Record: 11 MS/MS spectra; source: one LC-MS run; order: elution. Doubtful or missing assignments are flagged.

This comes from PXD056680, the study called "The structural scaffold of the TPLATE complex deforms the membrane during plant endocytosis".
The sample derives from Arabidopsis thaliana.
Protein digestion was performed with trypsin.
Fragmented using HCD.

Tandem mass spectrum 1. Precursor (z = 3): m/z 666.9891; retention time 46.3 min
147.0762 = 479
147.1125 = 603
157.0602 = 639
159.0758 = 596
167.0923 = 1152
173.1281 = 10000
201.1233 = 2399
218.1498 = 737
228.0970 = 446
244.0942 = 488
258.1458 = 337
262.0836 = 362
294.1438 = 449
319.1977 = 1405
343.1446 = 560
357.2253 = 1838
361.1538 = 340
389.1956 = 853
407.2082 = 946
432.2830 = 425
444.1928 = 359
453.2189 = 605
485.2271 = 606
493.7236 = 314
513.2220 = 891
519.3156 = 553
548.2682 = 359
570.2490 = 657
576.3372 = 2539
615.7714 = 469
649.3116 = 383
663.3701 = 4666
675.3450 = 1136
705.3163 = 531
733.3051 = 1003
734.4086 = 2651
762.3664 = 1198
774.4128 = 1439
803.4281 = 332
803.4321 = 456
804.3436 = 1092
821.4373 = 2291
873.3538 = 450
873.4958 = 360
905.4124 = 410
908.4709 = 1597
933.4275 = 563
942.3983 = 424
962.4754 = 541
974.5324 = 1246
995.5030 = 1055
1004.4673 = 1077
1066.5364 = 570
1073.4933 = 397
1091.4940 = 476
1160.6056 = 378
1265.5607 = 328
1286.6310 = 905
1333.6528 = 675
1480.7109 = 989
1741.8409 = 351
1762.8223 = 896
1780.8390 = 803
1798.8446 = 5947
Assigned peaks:
y1: 147.1125
internal AS: 159.0758
a2: 173.1281
b2: 201.1233
y2: 218.1498
b3: 258.1458
y3: 319.1977
y4: 432.2830
b9-H2O^2: 493.7236
internal GNFH[Carbamidomethyl]: 513.2220
y5: 519.3156
y6: 576.3372
y7: 663.3701
y8: 734.4086
y9-H2O: 803.4281
y9: 821.4373
y10: 908.4709
b8: 933.4275
y11: 995.5030
b9: 1004.4673
y12: 1066.5364
b10-H2O: 1073.4933
b10: 1091.4940
b12: 1265.5607
y14: 1286.6310
y15: 1480.7109
y17: 1741.8409
y18-H2O: 1780.8390
y18: 1798.8446
Likeliest peptide: SLGNFH[Carbamidomethyl]GYASSSASGSLTAK
Chance of being right: 70%

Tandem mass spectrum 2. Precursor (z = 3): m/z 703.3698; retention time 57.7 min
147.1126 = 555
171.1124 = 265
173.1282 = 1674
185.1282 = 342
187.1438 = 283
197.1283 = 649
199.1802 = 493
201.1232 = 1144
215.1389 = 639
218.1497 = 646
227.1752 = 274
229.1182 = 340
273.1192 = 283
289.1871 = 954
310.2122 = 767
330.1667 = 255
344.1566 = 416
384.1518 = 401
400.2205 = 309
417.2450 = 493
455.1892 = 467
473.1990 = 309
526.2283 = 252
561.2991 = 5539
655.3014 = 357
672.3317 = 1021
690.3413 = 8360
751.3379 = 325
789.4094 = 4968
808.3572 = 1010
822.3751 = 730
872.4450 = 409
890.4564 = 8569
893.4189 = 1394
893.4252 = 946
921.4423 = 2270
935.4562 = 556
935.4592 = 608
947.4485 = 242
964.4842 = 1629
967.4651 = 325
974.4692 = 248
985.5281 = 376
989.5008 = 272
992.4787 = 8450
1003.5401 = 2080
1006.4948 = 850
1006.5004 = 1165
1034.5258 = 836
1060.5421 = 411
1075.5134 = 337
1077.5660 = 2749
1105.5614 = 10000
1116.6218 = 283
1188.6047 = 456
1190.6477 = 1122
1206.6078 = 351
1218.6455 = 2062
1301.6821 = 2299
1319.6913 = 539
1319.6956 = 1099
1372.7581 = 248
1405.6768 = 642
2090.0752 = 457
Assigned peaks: nothing assigned
Likeliest peptide: none found

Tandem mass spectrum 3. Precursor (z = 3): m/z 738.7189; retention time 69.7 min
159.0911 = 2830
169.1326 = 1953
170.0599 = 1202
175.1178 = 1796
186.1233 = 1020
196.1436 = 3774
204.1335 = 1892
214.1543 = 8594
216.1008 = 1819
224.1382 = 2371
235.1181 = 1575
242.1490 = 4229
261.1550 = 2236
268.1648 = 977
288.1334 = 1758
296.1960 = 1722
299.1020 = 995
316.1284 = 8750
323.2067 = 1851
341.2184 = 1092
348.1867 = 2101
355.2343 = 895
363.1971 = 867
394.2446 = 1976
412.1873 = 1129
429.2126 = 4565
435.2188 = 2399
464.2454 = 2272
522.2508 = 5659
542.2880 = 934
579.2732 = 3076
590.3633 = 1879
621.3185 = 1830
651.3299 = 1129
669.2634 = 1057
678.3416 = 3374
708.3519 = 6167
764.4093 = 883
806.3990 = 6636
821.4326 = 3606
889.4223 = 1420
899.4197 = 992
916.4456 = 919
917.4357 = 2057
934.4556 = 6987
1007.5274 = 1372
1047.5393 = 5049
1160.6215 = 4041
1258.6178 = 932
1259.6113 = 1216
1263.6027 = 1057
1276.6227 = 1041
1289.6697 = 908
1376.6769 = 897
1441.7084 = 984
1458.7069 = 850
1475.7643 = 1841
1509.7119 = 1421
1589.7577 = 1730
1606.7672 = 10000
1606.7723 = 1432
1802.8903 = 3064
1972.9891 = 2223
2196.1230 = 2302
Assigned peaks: nothing assigned
Likeliest peptide: unassigned

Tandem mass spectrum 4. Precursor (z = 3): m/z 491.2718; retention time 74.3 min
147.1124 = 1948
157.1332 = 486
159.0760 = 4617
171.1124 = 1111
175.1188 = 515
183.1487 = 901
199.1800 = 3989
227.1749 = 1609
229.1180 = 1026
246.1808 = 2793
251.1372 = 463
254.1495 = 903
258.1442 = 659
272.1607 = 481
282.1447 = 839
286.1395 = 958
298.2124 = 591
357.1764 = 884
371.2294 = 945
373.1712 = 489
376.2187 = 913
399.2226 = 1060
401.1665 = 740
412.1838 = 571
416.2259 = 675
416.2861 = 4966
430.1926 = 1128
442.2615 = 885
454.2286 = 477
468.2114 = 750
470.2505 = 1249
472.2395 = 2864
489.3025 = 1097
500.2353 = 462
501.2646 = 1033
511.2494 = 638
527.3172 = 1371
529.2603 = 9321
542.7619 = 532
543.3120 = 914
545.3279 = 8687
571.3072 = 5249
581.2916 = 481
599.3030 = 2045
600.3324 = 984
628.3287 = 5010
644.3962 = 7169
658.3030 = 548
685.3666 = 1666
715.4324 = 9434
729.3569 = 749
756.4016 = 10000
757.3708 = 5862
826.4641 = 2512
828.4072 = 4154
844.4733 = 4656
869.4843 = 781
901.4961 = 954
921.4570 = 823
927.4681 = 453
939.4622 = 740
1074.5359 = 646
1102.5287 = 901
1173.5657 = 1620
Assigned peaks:
y1: 147.1124
internal AV: 171.1124
internal VE: 229.1180
y2: 246.1808
b2: 258.1442
internal VEG: 286.1395
internal AVEG: 357.1764
internal VVEA: 399.2226
internal ED[Carbamidomethyl]V: 401.1665
b3-H2O: 412.1838
y4: 416.2861
b3: 430.1926
internal ED[Carbamidomethyl]VV: 500.2353
a4: 501.2646
b4-H2O: 511.2494
y5-H2O: 527.3172
b4: 529.2603
y5: 545.3279
a5: 600.3324
b5: 628.3287
y6: 644.3962
y7: 715.4324
b6: 757.3708
y8-H2O: 826.4641
b7: 828.4072
y8: 844.4733
b8: 927.4681
Likeliest peptide: KED[Carbamidomethyl]VVEAVEGIVK
Chance of being right: 50%
Runners-up: KE[Carbamidomethyl]DVVEAVEGIVK (15%); [Carbamidomethyl]-KEDVVEAVEGIVK (5%)
These differ only in where the modification sits.

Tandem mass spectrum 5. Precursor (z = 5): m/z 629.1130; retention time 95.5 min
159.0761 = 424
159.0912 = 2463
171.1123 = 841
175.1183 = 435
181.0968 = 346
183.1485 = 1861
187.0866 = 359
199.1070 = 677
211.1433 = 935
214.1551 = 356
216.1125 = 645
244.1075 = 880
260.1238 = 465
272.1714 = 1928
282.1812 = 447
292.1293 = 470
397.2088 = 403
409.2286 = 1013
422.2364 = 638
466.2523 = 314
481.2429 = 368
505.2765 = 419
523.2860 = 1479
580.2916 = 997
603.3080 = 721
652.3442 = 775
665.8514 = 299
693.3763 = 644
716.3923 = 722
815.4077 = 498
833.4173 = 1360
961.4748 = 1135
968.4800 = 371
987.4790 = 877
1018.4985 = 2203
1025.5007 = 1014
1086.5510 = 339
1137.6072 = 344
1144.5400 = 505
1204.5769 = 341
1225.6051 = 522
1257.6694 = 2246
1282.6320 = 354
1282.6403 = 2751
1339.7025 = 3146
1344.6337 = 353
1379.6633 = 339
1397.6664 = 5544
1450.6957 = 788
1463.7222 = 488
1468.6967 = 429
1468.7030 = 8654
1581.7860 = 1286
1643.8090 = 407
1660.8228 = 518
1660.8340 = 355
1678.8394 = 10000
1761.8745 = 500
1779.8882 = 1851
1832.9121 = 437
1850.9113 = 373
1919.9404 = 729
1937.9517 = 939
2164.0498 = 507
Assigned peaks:
immonium W: 159.0912
y1: 175.1183
y3^2: 181.0968
y5: 603.3080
y6: 716.3923
b16^2: 833.4173
y8: 968.4800
b23-H2O^2: 1204.5769
y15-NH3: 1643.8090
y15: 1660.8340
b19-H2O: 1919.9404
b19: 1937.9517
Likeliest peptide: SM[Oxidation]SFKAN[Deamidated]AAIWGSLLAASNVHHDLELGER
Chance of being right: 50%

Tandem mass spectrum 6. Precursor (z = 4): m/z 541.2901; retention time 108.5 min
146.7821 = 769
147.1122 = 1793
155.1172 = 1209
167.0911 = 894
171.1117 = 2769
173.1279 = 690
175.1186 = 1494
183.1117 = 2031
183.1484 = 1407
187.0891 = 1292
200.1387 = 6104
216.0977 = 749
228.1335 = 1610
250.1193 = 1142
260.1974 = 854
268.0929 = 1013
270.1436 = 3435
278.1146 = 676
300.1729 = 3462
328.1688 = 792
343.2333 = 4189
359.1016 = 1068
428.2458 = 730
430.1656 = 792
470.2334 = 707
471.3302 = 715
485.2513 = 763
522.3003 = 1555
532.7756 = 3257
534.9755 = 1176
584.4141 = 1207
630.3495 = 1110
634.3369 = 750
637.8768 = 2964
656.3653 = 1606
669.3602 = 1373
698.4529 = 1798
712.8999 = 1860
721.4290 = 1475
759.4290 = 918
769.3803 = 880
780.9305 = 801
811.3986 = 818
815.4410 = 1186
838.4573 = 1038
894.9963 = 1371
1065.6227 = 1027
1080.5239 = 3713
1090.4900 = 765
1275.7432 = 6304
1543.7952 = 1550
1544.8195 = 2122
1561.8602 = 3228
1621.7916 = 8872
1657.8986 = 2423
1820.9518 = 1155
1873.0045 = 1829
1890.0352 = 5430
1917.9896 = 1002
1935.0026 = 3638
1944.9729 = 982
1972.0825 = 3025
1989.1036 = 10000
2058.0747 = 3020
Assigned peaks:
y1: 147.1122
a2: 200.1387
b2: 228.1335
y3: 343.2333
y4: 471.3302
y5: 584.4141
y6: 698.4529
y12: 1544.8195
y13: 1657.8986
y14: 1820.9518
y15-NH3: 1917.9896
y15: 1935.0026
Likeliest peptide: NLNYLH[Carbamidomethyl]LDYNFNLKPVK
Chance of being right: 55%
Runners-up: NLNYLHLD[Carbamidomethyl]YNFNLKPVK (10%)
These differ only in where the modification sits.

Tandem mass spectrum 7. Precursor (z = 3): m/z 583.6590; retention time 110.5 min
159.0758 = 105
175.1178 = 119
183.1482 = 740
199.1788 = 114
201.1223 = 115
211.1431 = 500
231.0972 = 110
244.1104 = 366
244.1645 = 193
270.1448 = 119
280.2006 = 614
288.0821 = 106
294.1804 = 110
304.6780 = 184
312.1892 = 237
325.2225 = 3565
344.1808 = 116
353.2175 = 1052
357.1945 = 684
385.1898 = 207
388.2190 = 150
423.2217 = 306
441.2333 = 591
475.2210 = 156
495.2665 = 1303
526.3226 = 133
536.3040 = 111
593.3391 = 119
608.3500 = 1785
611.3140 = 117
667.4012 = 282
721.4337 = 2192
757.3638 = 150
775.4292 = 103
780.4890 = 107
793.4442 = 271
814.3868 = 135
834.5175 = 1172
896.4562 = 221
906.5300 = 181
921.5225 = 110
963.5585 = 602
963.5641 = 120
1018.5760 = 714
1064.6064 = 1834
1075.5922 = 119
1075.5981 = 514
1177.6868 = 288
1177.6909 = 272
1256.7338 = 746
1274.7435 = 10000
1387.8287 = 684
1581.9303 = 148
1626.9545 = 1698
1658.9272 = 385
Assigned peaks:
y2: 294.1804
y5^2: 304.6780
y5: 608.3500
y6: 721.4337
b13-NH3^2: 793.4442
y8: 963.5585
Likeliest peptide: [Carbamidomethyl]-KQMDILIELKDAFK
Chance of being right: 20%
Runners-up: KQMD[Carbamidomethyl]ILIELKDAFK (5%); KQM[Carbamidomethyl]DILIELKDAFK (5%)
These differ only in where the modification sits.

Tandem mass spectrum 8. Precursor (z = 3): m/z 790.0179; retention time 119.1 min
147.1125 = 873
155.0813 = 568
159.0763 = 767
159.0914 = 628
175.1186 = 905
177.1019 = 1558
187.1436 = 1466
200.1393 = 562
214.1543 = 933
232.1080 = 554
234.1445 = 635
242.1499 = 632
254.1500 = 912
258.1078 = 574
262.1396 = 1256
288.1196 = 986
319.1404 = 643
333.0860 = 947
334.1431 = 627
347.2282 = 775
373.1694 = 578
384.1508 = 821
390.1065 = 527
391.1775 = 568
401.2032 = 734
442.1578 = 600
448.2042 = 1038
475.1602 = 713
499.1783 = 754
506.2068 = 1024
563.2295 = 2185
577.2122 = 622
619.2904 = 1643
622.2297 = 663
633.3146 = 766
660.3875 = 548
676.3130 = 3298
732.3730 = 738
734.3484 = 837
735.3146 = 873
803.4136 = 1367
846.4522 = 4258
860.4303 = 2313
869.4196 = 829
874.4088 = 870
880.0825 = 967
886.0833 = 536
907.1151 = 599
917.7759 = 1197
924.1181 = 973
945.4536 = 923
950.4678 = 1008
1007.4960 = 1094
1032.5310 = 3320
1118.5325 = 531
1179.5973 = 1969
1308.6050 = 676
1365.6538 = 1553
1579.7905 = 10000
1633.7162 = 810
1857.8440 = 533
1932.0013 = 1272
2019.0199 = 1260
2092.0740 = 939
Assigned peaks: nothing assigned
Likeliest peptide: none found

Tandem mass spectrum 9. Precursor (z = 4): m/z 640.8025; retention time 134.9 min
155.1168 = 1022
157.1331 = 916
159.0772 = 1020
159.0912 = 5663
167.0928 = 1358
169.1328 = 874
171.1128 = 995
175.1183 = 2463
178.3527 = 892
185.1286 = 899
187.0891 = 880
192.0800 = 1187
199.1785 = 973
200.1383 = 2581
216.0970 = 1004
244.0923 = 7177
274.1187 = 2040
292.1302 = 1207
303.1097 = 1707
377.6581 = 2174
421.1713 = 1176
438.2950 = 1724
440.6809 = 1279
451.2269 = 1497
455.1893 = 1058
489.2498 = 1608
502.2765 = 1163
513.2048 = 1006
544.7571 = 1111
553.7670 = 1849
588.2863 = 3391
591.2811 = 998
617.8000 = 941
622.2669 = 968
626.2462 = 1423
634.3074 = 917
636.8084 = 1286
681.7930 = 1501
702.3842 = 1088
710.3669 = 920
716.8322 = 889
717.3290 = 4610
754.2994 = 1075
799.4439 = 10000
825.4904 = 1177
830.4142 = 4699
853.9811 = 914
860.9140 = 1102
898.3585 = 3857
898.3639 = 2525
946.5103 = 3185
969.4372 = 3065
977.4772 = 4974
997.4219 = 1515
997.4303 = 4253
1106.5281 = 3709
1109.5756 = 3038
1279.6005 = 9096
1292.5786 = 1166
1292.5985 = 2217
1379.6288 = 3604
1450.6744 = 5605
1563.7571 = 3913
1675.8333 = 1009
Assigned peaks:
internal IA-CO: 157.1331
internal AS: 159.0772
immonium W: 159.0912
y1: 175.1183
internal IA: 185.1286
internal QS: 216.0970
internal SW: 274.1187
b2: 303.1097
b5^2: 377.6581
b6^2: 421.1713
b7-H2O^2: 440.6809
y3: 451.2269
y7^2: 489.2498
y8-H2O^2: 544.7571
y8^2: 553.7670
y4: 588.2863
b10^2: 591.2811
b4: 626.2462
y11-H2O^2: 716.8322
y5: 717.3290
b5: 754.2994
y6: 830.4142
b7: 898.3639
a8: 969.4372
y7: 977.4772
b8: 997.4303
y8: 1106.5281
y9: 1292.5985
y10: 1379.6288
y11: 1450.6744
y12: 1563.7571
Likeliest peptide: [Carbamyl]-MQWHQSGVIASWEFLEHFER
Chance of being right: 70%

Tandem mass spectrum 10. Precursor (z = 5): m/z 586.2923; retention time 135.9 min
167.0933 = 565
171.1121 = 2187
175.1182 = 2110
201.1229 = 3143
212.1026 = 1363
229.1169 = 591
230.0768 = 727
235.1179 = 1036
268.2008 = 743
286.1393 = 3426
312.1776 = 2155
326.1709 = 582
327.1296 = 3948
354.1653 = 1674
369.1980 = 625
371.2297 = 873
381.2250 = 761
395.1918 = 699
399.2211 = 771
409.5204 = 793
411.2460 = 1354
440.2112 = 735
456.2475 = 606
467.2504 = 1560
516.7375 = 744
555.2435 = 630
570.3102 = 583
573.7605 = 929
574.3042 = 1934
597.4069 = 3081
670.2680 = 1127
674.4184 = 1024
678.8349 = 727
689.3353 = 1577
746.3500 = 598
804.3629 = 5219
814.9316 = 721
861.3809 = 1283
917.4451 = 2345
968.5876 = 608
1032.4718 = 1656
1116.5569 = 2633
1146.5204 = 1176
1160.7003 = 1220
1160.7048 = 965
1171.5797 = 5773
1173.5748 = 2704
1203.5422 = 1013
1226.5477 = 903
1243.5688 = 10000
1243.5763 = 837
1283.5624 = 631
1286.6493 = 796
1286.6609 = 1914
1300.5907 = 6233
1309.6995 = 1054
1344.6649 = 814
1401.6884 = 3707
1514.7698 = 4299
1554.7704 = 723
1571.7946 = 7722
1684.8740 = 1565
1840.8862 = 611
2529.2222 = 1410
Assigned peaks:
b2: 171.1121
y1: 175.1182
internal LD-CO: 201.1229
internal PN: 212.1026
internal LD: 229.1169
internal ND: 230.0768
internal PH: 235.1179
b3: 286.1393
y2: 312.1776
internal DIP: 326.1709
internal PND: 327.1296
a4: 371.2297
b4: 399.2211
y3: 411.2460
internal DLPN: 440.2112
y8^2: 516.7375
internal PNDID: 555.2435
y9^2: 573.7605
y4: 574.3042
internal PNDIDD: 670.2680
y11^2: 678.8349
y5: 689.3353
y6: 804.3629
y7: 917.4451
y8: 1032.4718
y9: 1146.5204
y10-NH3: 1226.5477
y10: 1243.5688
b12: 1309.6995
b14-NH3: 1554.7704
b14: 1571.7946
b15: 1684.8740
y21: 2529.2222
Likeliest peptide: GLDIPHVAH[Carbamidomethyl]VVNFDLPNDIDDYVHR
Chance of being right: 35%
Runners-up: GLDIPH[Carbamidomethyl]VAHVVNFDLPNDIDDYVHR (35%)
These differ only in where the modification sits.

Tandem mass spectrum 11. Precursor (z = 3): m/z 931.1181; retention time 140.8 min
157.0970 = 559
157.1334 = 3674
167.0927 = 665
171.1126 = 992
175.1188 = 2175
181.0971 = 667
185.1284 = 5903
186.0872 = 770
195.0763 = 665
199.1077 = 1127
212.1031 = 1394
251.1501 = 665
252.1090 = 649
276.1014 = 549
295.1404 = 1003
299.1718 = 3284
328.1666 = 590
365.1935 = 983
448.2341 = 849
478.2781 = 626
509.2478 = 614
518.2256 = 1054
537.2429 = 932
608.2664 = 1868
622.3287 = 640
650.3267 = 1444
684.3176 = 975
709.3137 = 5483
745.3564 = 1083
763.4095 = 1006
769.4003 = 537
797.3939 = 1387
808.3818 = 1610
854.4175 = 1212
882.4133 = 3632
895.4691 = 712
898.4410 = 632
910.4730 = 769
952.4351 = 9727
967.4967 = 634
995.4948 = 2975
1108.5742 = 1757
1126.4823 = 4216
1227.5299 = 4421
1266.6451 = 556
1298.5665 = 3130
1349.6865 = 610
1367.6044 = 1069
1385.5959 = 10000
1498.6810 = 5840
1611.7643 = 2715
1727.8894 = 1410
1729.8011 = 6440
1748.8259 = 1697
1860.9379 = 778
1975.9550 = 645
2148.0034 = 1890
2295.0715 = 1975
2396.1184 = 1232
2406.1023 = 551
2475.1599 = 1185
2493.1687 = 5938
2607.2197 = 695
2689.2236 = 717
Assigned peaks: nothing assigned
Likeliest peptide: none found